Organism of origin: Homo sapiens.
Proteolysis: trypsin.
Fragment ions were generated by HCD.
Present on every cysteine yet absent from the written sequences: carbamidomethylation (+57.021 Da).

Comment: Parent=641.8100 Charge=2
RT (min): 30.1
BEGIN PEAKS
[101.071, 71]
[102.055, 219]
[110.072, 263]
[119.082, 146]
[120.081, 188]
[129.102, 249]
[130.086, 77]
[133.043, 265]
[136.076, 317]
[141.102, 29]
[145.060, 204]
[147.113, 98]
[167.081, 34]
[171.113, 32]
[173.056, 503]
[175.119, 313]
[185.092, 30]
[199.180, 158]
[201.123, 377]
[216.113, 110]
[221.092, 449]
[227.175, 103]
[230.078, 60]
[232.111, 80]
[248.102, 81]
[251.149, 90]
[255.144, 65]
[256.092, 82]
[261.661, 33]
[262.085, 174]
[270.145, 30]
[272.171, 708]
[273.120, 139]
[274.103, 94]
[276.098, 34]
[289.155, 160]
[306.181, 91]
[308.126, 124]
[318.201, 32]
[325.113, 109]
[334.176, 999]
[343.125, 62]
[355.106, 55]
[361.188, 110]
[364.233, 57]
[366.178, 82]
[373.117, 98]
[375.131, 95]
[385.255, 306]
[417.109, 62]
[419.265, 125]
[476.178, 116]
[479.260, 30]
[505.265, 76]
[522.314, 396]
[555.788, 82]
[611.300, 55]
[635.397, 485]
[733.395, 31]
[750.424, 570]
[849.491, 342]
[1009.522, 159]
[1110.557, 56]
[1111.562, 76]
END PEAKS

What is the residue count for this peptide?
The peptide is 10 residues long.

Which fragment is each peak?
y1 (175.119), y2 (272.171), y3 (385.255), y4 (522.314), y5 (635.397), y5 2+ (318.201), y6 (750.424), y7 (849.491), y8 (1009.522), y8 2+ (505.265), y9 2+ (555.788), b1 (173.056), b2 (274.103), y2-NH3 (255.144), y6-NH3 (733.395), b2-H2O (256.092), a1 (145.060), int LH (251.149), int TC (262.085), int LHL (364.233), int DLH (366.178), int CVD (375.131), int TCVD (476.178), int DLHL (479.260), Imm-E (102.055), Imm-H (110.072), Imm-C(cam) (133.043)

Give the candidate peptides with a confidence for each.
[Carbamyl]-ETCVDLHLPR (0.90)